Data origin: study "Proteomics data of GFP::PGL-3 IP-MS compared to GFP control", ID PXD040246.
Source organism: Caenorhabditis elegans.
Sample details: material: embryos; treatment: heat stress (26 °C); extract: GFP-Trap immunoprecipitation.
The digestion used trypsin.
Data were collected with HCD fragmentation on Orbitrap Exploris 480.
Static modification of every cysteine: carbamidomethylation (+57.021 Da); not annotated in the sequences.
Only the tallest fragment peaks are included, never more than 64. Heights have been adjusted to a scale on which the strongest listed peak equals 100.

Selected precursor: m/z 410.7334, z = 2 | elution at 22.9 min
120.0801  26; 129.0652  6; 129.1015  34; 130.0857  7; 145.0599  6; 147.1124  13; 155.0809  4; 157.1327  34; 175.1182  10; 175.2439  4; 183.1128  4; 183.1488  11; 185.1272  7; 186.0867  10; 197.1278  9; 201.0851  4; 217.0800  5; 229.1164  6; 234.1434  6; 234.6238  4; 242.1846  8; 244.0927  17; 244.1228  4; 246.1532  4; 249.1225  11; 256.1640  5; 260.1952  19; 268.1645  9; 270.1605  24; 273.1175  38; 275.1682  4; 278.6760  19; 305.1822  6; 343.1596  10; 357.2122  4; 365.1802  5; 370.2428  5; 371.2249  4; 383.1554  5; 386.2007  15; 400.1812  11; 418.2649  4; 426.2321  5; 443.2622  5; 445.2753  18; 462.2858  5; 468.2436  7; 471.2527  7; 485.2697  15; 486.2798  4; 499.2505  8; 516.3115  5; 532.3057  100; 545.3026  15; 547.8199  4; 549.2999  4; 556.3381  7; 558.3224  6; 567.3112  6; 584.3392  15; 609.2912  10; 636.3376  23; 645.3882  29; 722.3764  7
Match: AISMIASK (0.90)
Formula: C35H65N9O11S
Precursor mass error: -0.2 ppm
Intensity explained: 19%
Cleavages seen: 6 of 7
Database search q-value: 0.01
Protein match: Xpo1 domain-containing protein (tsr-1, A0A3P6NNQ0)
Location: 436-443
Species: Caenorhabditis elegans
Precursor neutral mass: 819.452 Da
Order not shown by the fragments: A1-I2
Marked peaks:
m/z 147.1124: y1
m/z 234.1434: y2
m/z 305.1822: y3
m/z 418.2649: y4
m/z 549.2999: y5
m/z 636.3376: y6
m/z 185.1272: b2
m/z 129.1015: y1-H2O
m/z 130.0857: y1-NH3
m/z 157.1327: a2